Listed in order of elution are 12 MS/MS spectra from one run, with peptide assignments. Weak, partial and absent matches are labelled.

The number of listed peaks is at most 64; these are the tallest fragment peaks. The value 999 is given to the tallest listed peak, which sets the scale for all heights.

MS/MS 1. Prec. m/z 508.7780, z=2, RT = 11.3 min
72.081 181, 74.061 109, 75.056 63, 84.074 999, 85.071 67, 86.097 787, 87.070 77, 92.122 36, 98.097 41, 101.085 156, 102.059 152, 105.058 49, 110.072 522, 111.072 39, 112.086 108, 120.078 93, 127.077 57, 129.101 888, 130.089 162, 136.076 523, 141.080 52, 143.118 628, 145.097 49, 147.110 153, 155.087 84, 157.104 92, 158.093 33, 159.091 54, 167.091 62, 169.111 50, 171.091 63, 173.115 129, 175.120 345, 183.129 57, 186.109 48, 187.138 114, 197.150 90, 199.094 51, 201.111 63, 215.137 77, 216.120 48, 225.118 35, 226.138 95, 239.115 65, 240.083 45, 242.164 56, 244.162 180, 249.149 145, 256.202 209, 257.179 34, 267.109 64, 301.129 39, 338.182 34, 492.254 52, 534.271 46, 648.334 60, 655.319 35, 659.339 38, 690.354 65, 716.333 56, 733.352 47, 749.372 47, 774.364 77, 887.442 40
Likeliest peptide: unidentified

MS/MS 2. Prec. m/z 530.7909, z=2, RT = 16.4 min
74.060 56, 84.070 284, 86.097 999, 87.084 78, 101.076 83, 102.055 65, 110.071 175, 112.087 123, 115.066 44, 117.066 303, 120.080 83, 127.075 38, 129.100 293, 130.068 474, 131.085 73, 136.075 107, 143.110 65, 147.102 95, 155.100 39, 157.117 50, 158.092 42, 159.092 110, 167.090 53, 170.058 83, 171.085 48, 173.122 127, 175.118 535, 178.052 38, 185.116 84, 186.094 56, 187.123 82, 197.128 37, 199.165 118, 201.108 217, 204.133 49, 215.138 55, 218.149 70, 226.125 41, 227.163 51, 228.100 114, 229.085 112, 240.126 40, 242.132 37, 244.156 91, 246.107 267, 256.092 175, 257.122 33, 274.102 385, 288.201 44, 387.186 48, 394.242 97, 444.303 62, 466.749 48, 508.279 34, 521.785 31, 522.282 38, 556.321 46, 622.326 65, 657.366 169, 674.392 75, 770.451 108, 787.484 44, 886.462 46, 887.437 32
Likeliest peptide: [+57.0215]-SEITELRR - 0.20; SE[+57.0215]ITELRR - 0.15; something else - 0.65
Localization is not certain.
Fragment ions, taking the likeliest candidate:
ion	m/z
immonium T	74.060
immonium L/I	86.097
immonium E	102.055
immonium R-17	112.087
a1	117.066
y1-17	158.092
y1	175.118
IT-18 internal	197.128
IT internal	215.138
a2	246.107
b2-18	256.092
b2	274.102
b3	387.186
y6^2	394.242
y3	444.303
precursor-18^2	521.785
precursor-18^2 iso1	522.282
y4-17	556.321
y5-17	657.366
y5	674.392
y6-17	770.451
b7	886.462

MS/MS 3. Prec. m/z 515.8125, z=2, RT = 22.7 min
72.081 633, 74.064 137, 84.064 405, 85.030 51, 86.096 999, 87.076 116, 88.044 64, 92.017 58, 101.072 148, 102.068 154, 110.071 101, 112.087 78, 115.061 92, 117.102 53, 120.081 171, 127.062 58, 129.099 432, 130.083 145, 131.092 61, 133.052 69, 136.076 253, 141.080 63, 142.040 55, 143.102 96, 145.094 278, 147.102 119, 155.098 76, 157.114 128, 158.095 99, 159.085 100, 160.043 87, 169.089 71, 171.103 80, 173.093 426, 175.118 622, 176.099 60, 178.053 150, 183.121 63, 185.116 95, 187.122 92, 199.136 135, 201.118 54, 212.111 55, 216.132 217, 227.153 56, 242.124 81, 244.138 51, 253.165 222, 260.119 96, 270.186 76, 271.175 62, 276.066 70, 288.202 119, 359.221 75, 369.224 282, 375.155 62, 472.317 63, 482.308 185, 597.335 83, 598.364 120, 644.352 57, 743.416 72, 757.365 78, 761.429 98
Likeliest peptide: no reliable match

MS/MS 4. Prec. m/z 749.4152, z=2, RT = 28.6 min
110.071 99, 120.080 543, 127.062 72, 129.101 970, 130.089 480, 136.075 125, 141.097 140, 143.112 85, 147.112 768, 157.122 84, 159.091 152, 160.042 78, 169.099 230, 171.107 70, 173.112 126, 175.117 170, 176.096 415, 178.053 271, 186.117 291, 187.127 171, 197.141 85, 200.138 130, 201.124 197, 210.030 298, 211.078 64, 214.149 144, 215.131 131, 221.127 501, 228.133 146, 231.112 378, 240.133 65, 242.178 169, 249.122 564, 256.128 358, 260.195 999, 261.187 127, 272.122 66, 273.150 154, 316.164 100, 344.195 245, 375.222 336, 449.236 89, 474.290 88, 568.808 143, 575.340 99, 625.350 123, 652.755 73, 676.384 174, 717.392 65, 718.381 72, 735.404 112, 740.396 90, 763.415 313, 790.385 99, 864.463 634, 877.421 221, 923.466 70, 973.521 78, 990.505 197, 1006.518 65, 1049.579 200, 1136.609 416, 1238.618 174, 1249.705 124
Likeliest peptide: FTISK[+57.0215]TSTTVDLK - 0.90
Explained intensity: 58% | Backbone bonds with an ion: 11 of 12 | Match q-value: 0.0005
Fragment ions:
ion	m/z
immonium F	120.080
y1-18	129.101
y1	147.112
IS internal	201.124
a2	221.127
b2-18	231.112
b2	249.122
y2	260.195
b3-18	344.195
y3	375.222
b4	449.236
y4	474.290
y10^2	568.808
y5	575.340
y11^2	625.350
y6	676.384
b6-18	717.392
b6	735.404
precursor-18^2	740.396
y7	763.415
y8	864.463
b9-18	1006.518
y9	1049.579
y10	1136.609
b11	1238.618

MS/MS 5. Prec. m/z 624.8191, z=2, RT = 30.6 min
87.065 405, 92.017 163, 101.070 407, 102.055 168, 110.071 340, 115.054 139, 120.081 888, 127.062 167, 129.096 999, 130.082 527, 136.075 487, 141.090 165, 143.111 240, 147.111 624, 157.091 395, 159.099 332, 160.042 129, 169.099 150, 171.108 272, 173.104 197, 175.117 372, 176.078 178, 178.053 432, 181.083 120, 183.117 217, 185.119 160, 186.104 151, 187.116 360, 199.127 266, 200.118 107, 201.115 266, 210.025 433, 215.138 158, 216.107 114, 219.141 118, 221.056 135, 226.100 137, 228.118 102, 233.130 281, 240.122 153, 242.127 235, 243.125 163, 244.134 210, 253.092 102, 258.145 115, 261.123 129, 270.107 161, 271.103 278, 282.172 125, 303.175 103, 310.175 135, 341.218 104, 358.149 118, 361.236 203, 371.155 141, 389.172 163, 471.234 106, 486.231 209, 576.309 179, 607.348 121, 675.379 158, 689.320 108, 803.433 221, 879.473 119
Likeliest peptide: none found

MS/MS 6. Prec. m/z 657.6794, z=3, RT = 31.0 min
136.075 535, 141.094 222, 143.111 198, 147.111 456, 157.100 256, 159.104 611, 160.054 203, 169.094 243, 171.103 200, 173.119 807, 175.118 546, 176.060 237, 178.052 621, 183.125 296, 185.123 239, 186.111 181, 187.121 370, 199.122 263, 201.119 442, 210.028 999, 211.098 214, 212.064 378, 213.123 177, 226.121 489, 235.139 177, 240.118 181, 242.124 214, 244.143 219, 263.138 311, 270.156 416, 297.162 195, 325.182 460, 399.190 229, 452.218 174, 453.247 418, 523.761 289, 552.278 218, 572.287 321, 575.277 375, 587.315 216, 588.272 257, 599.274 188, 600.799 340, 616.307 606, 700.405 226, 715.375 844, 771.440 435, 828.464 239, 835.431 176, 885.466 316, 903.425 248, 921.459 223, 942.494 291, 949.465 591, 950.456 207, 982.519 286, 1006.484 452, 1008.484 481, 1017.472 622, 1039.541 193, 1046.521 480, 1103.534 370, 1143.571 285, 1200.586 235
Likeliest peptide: unassigned

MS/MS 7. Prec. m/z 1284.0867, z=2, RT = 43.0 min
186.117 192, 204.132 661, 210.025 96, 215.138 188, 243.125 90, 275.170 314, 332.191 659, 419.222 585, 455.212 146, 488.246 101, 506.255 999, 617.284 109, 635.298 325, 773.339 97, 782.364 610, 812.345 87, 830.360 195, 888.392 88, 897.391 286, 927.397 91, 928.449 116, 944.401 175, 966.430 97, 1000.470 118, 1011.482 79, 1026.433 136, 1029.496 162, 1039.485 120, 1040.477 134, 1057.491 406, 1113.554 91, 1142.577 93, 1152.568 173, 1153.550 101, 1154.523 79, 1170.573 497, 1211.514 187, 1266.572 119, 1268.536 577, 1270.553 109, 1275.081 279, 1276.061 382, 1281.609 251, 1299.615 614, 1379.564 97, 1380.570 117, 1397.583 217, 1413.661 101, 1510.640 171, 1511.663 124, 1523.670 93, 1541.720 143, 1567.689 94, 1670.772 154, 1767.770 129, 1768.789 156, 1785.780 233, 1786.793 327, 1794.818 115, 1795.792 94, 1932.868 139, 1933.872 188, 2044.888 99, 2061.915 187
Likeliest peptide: no reliable match

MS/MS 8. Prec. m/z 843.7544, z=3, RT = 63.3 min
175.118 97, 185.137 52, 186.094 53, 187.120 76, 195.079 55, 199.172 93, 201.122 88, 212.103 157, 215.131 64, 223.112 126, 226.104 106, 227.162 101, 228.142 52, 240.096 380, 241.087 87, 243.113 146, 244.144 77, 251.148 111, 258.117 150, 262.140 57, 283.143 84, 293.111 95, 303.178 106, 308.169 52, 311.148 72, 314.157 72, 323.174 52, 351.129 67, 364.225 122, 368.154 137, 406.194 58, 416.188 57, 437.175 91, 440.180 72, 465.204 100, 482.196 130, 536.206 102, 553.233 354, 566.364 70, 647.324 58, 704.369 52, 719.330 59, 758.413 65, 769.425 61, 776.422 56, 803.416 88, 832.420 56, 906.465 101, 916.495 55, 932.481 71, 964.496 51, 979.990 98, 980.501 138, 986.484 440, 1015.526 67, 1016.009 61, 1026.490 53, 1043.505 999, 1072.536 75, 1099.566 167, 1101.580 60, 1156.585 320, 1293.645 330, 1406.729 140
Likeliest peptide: EQQNAFYEILHLPNLTE[+57.0215]EQR - 0.40; EQQNAFYEILHLPNLTEE[+57.0215]QR - 0.35; something else - 0.25
Localization is not certain.
Fragment ions, taking the likeliest candidate:
ion	m/z
y1	175.118
PN internal	212.103
b2-18	240.096
LH internal	251.148
YE internal	293.111
y2	303.178
b3-18	368.154
YEI internal	406.194
FYE internal	440.180
b4-18	482.196
b5-18	553.233
y10^2	647.324
y5	719.330
y6	832.420
y14^2	906.465
y15^2	979.990
y16^2	1015.526
y8-17	1026.490
y8	1043.505
y17^2	1072.536
y9	1156.585
y10	1293.645
y11	1406.729

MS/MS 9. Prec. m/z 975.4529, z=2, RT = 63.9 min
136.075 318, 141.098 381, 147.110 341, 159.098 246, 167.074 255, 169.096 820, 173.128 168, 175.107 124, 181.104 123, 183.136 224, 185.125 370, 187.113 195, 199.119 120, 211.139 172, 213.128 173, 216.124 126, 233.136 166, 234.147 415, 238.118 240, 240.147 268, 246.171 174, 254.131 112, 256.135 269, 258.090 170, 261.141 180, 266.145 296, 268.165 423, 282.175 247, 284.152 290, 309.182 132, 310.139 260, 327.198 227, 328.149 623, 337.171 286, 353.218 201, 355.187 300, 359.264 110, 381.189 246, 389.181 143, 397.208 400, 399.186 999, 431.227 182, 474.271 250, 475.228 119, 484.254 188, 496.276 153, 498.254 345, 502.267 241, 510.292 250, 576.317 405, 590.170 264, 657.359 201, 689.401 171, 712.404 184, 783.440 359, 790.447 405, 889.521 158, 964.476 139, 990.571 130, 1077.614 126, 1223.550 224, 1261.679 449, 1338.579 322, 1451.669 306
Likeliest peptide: GLPQ[+0.9840]LFC[+57.0215]SSSC[+57.0215]LTTYSK - 0.50; something else - 0.50
Fragment ions:
ion	m/z
immonium Y	136.075
y2	234.147
b3	268.165
b4	397.208
y4	498.254
b5	510.292
b6	657.359

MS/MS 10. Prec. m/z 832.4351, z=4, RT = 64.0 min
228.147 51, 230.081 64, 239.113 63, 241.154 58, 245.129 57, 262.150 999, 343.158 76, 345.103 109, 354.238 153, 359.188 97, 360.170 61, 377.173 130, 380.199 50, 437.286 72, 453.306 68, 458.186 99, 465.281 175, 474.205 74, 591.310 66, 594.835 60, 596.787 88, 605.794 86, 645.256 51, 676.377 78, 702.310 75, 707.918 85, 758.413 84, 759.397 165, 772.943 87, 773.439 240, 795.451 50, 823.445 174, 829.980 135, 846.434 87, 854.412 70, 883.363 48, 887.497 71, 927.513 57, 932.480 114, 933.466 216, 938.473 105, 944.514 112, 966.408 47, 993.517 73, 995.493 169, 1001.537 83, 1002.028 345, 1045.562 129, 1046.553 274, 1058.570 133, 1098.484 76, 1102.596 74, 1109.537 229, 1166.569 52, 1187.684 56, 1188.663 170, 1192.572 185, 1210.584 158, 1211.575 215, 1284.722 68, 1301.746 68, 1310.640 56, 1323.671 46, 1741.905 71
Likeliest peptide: IITHPNFN[+0.9840]GNTLDNDIM[+15.9949]LIKLSSPATLNSR - 0.85; something else - 0.15
Explained intensity: 43% | Backbone bonds with an ion: 12 of 29 | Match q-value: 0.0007 | Organism: Sus scrofa
Fragment ions:
ion	m/z
y2	262.150
LDN internal	343.158
DND internal	345.103
a4	437.286
LDND internal	458.186
b4	465.281
b11-18^2	596.787
b11^2	605.794
b6	676.377
y7	758.413
a7	795.451
b7	823.445
y9	932.480
b8	938.473
y18-18^2	993.517
b9	995.493
y10	1045.562
b10	1109.537
b11-18	1192.572
b11	1210.584
b12	1323.671

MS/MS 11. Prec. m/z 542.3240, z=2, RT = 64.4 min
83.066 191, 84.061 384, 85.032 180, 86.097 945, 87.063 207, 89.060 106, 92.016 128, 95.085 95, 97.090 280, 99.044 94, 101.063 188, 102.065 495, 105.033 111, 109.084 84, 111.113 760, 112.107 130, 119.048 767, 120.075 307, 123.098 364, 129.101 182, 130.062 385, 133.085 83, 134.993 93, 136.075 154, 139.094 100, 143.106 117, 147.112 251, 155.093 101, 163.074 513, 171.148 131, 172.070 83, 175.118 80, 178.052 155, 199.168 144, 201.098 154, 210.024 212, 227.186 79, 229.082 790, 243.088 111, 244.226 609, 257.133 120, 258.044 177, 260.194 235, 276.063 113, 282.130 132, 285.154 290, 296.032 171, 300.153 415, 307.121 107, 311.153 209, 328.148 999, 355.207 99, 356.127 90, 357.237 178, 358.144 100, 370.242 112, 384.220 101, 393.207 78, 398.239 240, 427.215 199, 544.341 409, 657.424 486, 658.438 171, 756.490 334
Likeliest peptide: [+27.9949]-AEVVLGNIIK - 0.85; something else - 0.15
Explained intensity: 37% | Backbone bonds with an ion: 6 of 9 | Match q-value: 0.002 | Organism: Mus musculus
Fragment ions:
ion	m/z
immonium L/I	86.097
y1-18	129.101
y1	147.112
b2	229.082
y2	260.194
LGN internal	285.154
a3	300.153
b3	328.148
VLGN internal	384.220
LGNI internal	398.239
b4	427.215
y5	544.341
y6	657.424
y7	756.490

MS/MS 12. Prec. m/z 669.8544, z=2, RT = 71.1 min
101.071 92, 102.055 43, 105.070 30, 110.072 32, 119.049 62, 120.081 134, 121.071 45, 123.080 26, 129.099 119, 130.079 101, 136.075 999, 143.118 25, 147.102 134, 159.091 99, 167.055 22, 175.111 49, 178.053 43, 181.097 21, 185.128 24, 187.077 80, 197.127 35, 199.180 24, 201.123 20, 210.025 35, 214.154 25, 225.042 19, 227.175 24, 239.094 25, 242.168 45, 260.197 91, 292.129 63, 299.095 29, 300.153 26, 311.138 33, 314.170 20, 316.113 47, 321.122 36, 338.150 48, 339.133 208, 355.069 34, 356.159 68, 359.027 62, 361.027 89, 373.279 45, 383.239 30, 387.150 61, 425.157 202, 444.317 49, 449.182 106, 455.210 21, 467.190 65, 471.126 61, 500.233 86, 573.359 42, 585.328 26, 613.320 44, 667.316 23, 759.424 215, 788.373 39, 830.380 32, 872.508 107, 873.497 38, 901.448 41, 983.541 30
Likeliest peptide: [+27.9949]-FYQLGEEALLK - 0.80; something else - 0.20
Fragment ions:
ion	m/z
immonium Q	101.071
immonium E	102.055
immonium F	120.081
immonium Y	136.075
AL internal	185.128
LL-28 internal	199.180
LL internal	227.175
y2	260.197
YQ internal	292.129
LGE internal	300.153
a2	311.138
EAL internal	314.170
GEE internal	316.113
b2-18	321.122
b2	339.133
y3	373.279
GEEA internal	387.150
y4	444.317
b3-18	449.182
b3	467.190
y5	573.359
y7	759.424
y8	872.508
y9-17	983.541

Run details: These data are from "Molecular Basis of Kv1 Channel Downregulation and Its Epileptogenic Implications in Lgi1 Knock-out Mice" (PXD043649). Organism of origin: Mus musculus. Recorded for this sample: extract: anti-Kv1.2 immunoprecipitate (CHAPS-solubilised). Digestion of the proteins employed trypsin. The experiment used Q Exactive as its mass spectrometer.